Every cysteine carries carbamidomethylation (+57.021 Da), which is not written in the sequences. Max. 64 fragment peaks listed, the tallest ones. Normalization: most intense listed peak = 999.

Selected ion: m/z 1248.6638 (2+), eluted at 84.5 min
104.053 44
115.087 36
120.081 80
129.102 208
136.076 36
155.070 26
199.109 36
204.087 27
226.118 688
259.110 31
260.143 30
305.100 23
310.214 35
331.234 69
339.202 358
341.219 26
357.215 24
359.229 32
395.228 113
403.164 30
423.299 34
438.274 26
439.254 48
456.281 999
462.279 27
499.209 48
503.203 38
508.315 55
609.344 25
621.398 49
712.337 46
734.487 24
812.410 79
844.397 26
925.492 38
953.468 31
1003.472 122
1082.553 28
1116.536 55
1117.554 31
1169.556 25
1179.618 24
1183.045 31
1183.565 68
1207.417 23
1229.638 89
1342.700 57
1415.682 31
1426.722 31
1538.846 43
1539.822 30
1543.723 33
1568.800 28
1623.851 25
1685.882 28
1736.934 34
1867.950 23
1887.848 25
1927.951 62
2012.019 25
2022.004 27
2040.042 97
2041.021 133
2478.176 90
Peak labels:
359.229 → y3+
456.281 → y4+
305.100 → b2+
503.203 → b4+
812.410 → b7+
925.492 → b8+
1568.800 → b14+
1927.951 → b18+
2041.021 → b19+
341.219 → y3-H2O+
438.274 → y4-H2O+
439.254 → y4-NH3+
310.214 → int(PVI)
339.202 → int(IPQ)
395.228 → int(PTPV)
423.299 → int(PVIL)
508.315 → int(PTPVI)
621.398 → int(PTPVIL)
104.053 → Imm-M
Suggested sequence: [Acetyl]-MMPTPVILLKEGTDSSQGIPQLV
Probability correct: 90%
Mods: acetylation on the N-terminus; Molecular formula: C110H186N26O35S2; Theoretical neutral mass: 2495.3015 Da; Precursor mass error: +4.6 ppm; Explained intensity: 46%; Backbone bonds with an ion: 8 of 22; Species: Homo sapiens

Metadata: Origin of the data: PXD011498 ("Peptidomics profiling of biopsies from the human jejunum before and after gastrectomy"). The sample material stems from Homo sapiens. Experimental condition: material: jejunum biopsy tissue; extract: peptides, guanidine HCl homogenate, acetonitrile precipitation, HLB solid phase extraction, reduced and alkylated. Enzyme field: none; sample not digested. Run on Q Exactive.